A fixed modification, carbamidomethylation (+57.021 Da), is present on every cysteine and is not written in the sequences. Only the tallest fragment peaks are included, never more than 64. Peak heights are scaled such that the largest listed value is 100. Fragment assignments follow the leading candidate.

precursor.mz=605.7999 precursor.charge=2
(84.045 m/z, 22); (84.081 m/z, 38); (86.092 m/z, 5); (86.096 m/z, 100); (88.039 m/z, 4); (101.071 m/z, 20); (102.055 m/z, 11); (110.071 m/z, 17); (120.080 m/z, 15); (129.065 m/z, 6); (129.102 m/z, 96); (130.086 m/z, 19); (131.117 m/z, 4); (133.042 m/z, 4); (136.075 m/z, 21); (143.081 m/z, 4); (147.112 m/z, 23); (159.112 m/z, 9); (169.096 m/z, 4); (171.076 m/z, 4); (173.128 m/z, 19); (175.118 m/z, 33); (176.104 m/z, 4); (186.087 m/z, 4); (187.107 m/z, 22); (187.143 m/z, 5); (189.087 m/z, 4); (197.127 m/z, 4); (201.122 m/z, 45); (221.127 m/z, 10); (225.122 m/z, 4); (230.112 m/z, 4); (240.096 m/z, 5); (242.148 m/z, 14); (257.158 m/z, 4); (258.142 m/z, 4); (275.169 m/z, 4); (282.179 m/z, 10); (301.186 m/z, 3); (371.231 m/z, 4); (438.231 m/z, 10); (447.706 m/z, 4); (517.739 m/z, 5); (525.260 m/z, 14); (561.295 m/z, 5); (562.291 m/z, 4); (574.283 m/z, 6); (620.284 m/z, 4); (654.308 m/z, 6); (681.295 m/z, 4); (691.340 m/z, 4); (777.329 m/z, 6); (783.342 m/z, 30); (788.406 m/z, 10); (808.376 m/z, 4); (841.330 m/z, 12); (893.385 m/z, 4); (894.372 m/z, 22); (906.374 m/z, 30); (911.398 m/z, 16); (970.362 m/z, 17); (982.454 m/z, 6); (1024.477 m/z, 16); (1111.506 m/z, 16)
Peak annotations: 86.10 [immonium L/I], 129.10 [y1-H2O], 84.08 [immonium K-NH3], 783.34 [y6], 147.11 [y1], 894.37 [y7-NH3], 187.11 [b2], 84.05 [immonium E-H2O], 136.08 [immonium Y], 101.07 [immonium Q], 130.09 [y1-NH3], 1111.51 [y9], 1024.48 [y8], 911.40 [y7], 525.26 [y4], 102.06 [immonium E], 438.23 [y3], 282.18 [b3-H2O], 159.11 [a2], 654.31 [y5], 258.14 [y2-NH3], 893.39 [y7-H2O], 275.17 [y2], 257.16 [y2-H2O], 169.10 [b2-H2O]
Rank 1: VSLQEESYQK, 99%
PTMs: none
Chemical formula: C52H83N13O20
Mass error: -2.1 ppm
Matched intensity: 61%
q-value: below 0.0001
Observed mass: 1209.585 Da
Residues whose order the peaks leave open: none

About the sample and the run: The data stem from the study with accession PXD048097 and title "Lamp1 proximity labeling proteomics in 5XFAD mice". Taxon: Mus musculus. Recorded for this sample: treatment: proximity labeling with Lamp1 bait. The digesting enzyme was trypsin. Data were collected with HCD fragmentation on Q Exactive.